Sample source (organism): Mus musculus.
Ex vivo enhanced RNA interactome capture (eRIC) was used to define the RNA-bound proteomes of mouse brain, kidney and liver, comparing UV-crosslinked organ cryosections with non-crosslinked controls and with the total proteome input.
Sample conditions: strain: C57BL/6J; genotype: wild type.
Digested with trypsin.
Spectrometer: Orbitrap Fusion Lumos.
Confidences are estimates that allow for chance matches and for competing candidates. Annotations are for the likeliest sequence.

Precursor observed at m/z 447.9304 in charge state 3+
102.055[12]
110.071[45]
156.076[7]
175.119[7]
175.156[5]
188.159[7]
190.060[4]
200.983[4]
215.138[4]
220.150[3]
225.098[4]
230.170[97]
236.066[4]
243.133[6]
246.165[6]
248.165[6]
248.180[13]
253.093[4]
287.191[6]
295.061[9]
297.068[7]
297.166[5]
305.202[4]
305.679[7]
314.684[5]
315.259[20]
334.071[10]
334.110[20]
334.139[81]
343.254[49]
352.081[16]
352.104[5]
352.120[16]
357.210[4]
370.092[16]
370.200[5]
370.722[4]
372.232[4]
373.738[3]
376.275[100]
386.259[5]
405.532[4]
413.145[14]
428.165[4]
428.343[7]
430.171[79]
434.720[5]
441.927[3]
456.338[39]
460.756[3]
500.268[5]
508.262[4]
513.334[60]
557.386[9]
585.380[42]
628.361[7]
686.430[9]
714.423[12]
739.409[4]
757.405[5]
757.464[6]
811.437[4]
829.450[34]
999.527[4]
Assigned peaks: 376.275 (y(1)); 513.334 (y(2)); 628.361 (y(3)); 314.684 (y(3)++); 757.405 (y(4)); 999.527 (y(6)); 500.268 (y(6)++); 343.254 (b(1)); 456.338 (b(2)); 585.380 (b(3)); 714.423 (b(4)); 829.450 (b(5)); 305.679 (y(3)-H2O++); 370.200 (y(4)-H2O++); 434.720 (y(5)-H2O++); 811.437 (b(5)-H2O); 315.259 (a(1)); 428.343 (a(2)); 557.386 (a(3)); 686.430 (a(4)); 441.927 (parent-H2O+++); 215.138 (internal LE-CO); 225.098 (internal DH-CO); 243.133 (internal LE); 253.093 (internal DH); 102.055 (imm(E)); 110.071 (imm(H)); 230.170 (cleaved tag)
Hits:
1. [+229.1629]-ILEEDHK[+229.1629], confident
PTMs: a TMT 6/10/11-plex tag on the N-terminus and a TMT 6/10/11-plex tag on K7 | Protein: Eukaryotic translation initiation factor 4E transporter (Eif4enif1, Q9EST3) | Residues: 241-247 | Precursor neutral mass: 1340.769 Da | Order taken from the database: none